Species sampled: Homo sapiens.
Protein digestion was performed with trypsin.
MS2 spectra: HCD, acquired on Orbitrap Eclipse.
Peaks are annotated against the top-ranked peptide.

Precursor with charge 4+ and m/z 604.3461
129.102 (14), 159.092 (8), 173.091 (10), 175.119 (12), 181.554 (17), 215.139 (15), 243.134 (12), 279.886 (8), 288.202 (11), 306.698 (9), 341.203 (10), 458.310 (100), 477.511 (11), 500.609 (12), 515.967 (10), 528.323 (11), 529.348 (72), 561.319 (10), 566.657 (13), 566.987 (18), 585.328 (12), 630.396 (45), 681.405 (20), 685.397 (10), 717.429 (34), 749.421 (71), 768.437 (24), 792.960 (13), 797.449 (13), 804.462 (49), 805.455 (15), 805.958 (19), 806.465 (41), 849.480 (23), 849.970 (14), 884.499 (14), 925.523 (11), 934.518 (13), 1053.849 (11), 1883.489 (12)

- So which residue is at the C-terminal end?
  Arginine, written R.

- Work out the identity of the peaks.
  - y1+ +R, 175.119
- y2+ +L, 288.202
- y4+ +GL, 458.310
- y5+ +A, 529.348
- y6+ +T, 630.396
- y7+ +S, 717.429
- y8+ +S, 804.462
- b2+ +LE, 243.134
- b5+ +DKV, 585.328
- b9++, 528.323
- b12++ +AEN, 685.397
- b14++ +AG, 749.421
- b15++ +L, 805.958
- b16++ +S, 849.480
- b16+++, 566.657
- y6-H2O++, 306.698
- b7-NH3+, 797.449
- b18-H2O++, 934.518
- a2+, 215.139
- internal TA, 173.091
- b16+++ M+1, 566.987

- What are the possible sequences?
  LEDKVKTLKAENAGLSSTAGLLR - 99%

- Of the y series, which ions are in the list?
  y1, y2, y4, y5, y6, y7 and y8.